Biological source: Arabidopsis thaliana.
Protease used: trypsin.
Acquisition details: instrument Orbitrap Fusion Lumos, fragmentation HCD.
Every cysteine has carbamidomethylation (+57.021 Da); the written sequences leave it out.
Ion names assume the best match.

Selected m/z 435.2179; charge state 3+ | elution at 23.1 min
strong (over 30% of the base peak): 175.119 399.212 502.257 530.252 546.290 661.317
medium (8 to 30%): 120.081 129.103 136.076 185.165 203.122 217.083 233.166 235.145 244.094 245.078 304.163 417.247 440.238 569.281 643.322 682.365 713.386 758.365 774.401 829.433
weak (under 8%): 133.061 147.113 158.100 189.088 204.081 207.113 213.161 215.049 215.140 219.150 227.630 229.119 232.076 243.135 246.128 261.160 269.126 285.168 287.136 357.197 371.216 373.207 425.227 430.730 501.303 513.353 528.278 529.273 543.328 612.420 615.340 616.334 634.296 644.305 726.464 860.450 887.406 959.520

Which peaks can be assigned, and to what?
b3 399.212, y5 661.317, b4 530.252, y1 175.119, a4 502.257, y4 546.290, y3 417.247, y6 774.401, y2 304.163, b6 758.365, int DE 245.078, int DE-CO 217.083, y4-H2O 528.278, a3 371.216, y2-NH3 287.136, b2 285.168, b7 887.406, int LD 229.119, int EI-CO 215.140, int EI 243.135

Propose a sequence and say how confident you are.
RQNMLDEIER (prob. 99%)